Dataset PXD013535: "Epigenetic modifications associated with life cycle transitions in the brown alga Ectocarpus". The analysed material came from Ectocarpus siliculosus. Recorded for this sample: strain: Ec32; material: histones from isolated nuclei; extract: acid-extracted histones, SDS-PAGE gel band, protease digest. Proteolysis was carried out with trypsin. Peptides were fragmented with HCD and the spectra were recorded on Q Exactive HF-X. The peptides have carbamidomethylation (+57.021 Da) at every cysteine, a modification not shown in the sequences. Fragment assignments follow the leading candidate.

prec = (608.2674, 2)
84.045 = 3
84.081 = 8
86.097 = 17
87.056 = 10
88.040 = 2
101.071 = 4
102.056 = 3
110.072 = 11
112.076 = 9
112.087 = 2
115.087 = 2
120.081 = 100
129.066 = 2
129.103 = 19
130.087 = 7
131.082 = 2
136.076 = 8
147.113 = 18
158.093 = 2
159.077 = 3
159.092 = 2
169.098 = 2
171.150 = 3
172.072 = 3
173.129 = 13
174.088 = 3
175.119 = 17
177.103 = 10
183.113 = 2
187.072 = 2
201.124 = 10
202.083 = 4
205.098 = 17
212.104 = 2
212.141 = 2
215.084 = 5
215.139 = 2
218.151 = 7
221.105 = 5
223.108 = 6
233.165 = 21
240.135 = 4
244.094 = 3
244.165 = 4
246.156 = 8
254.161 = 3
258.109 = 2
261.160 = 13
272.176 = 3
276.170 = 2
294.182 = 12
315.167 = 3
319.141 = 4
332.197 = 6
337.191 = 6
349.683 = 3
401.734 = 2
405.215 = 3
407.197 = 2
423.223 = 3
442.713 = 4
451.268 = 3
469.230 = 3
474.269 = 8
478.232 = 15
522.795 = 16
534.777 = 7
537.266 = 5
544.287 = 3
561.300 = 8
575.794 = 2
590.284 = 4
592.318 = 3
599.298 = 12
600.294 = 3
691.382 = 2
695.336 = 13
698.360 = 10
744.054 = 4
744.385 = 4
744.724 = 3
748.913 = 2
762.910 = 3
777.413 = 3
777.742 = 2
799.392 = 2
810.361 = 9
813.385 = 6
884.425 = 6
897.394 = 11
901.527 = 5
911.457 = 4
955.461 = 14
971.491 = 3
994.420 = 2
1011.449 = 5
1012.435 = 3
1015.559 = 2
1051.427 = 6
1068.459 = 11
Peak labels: 84.045 -> imm(E-H2O), 84.081 -> imm(K-NH3), 87.056 -> imm(N), 88.040 -> imm(D), 102.056 -> imm(E), 120.081 -> imm(F), 129.103 -> y1-H2O+, 130.087 -> y1-NH3+, 147.113 -> y1+, 177.103 -> a2+, 205.098 -> b2+, 276.170 -> y2-H2O+, 294.182 -> y2+, 319.141 -> b3+, 405.215 -> y3-H2O+, 423.223 -> y3+, 537.266 -> y4+, 695.336 -> y6+, 810.361 -> y7+, 897.394 -> y8+, 994.420 -> y9-NH3+, 1068.459 -> y10+
Potential peptides: {"FGNSDSANEFK": "99%"}
Modified residues: none | Calculated mass: 1214.5204 Da | Error: -0.1 ppm | Cleavages seen: 9 of 10 | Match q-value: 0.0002 | From protein: RanBD1 domain-containing protein (Esi_0044_0106, D8LNF2) | Protein positions: 349-359 | Precursor neutral mass: 1214.520 Da